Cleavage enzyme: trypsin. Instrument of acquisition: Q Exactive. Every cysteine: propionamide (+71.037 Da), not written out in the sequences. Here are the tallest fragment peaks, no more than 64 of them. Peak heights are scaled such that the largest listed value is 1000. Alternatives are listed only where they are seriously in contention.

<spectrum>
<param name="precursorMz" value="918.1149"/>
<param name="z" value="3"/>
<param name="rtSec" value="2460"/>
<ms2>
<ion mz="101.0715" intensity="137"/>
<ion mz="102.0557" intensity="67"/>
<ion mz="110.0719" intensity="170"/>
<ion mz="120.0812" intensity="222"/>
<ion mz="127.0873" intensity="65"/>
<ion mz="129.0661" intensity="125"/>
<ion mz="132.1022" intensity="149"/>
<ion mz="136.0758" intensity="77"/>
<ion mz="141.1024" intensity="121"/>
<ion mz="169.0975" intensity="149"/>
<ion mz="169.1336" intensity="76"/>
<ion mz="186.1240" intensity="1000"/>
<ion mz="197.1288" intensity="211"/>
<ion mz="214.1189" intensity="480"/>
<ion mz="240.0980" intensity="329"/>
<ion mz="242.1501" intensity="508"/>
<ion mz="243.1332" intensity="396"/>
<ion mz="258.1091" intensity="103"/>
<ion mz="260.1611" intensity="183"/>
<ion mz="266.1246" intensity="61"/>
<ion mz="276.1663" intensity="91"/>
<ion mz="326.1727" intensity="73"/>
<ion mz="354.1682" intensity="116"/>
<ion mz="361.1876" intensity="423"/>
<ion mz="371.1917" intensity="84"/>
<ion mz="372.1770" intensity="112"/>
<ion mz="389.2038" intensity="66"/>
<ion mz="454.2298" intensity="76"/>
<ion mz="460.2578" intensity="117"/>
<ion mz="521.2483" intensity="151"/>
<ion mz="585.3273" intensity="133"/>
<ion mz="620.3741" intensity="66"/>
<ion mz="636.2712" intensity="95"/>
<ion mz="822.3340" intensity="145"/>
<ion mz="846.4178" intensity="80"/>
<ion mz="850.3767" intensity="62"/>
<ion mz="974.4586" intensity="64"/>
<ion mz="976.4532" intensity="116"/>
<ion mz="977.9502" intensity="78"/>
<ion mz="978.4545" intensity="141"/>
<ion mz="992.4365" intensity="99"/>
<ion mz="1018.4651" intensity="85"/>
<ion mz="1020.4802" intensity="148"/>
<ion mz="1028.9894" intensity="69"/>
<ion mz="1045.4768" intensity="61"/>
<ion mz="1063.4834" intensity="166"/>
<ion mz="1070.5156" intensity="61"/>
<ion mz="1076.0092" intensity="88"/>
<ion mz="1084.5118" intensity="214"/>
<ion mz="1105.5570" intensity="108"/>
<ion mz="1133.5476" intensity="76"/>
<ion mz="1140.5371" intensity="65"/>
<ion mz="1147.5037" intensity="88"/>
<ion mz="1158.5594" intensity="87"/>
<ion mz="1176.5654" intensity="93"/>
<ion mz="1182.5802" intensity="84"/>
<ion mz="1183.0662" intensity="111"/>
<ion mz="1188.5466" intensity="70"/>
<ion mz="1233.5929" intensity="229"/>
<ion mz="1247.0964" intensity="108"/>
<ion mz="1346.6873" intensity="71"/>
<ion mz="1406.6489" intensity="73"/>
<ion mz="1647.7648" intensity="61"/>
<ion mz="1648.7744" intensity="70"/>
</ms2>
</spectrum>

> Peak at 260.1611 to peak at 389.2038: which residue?
That is a gap of 129.0427, so it matches glutamate (E) (residue mass 129.0426).

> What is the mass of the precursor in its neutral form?
Evaluating 3 × (m/z − 1.00728) gives 2751.323 Da.

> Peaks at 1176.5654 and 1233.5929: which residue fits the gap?
The spacing of 57.0275 matches glycine (G), whose residue mass is 57.0215.

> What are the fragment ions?
132.10 y1; 260.16 y2; 389.20 y3; 585.33 y5; 1105.56 y10; 1406.65 y13; 214.12 b2; 361.19 b3; 460.26 b4; 976.45 b8; 1063.48 b9; 1176.57 b10; 1233.59 b11; 1346.69 b12; 1647.76 b15; 1020.48 b19^2+; 1084.51 b20^2+; 1182.58 b22^2+; 1247.10 b23^2+; 242.15 y2-18; 243.13 y2-17; 371.19 y3-18; 372.18 y3-17; 1045.48 b9-18; 1158.56 b10-18; 1076.01 b20-17^2+; 186.12 a2; 169.13 int. PV-28; 197.13 int. PV; 240.10 int. EQ-18; 258.11 int. EQ; 266.12 int. HQ; 326.17 int. PVE; 454.23 int. QPVE; 101.07 Imm-Q; 102.06 Imm-E; 110.07 Imm-H; 120.08 Imm-F; 136.08 Imm-Y; 1648.77 b15 isotope

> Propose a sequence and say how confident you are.
NVFVYTHDSIGLGEDGPTHQPVEQL
Estimated confidence: 99%

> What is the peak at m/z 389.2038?
The peak at m/z 389.2038 is y3: the last 3 residues (EQL), charge 1+.

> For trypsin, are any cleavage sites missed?
Zero missed sites.

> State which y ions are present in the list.
y1, y2, y3, y5, y10 and y13.

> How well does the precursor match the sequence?
The error is +3.2 ppm, given a calculated m/z of 918.1120.